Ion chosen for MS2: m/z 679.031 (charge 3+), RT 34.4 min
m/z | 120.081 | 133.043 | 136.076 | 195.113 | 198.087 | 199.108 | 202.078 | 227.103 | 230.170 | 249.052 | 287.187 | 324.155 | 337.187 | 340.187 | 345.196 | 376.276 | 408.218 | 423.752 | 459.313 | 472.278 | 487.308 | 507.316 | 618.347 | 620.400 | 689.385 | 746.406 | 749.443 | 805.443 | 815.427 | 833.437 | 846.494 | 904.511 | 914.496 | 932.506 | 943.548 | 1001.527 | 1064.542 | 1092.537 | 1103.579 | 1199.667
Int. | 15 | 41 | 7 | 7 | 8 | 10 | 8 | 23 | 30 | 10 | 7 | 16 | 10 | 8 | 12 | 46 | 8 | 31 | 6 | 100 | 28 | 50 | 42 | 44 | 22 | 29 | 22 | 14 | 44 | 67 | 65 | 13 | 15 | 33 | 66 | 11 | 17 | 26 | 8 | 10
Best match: (+229.16)-TGVMAGSVC(+57.02)PPEIMK(+229.16)
Assignment confidence: 99%
Molecular formula: C82[13C]8H153N19[15N]2O25S3; Monoisotopic mass: 2034.0718 Da; Explained intensity: 90%; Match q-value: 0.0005; Measured neutral mass: 2034.071 Da
Interpreted peaks:
* 133.043 = C(cam) immonium
* 195.113 = internal PP
* 199.108 = internal PE-CO
* 227.103 = internal PE
* 230.170 = tag ion
* 324.155 = internal PPE
* 340.187 = internal PEI
* 376.276 = y1
* 423.752 = y5++
* 459.313 = a3
* 472.278 = y6++
* 487.308 = b3
* 507.316 = y2
* 618.347 = b4
* 620.400 = y3
* 689.385 = b5
* 746.406 = b6
* 749.443 = y4
* 805.443 = a7
* 815.427 = b7-H2O
* 833.437 = b7
* 846.494 = y5
* 904.511 = a8
* 914.496 = b8-H2O
* 932.506 = b8
* 943.548 = y6
* 1064.542 = a9
* 1092.537 = b9
* 1103.579 = y7

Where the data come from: The sample originates from Chryseobacterium sp. P567. The sample: strain: WX1; material: cells; time: 24 h; medium: doxycycline degradation medium. enzyme=trypsin. Measured on Orbitrap Exploris 480 (HCD).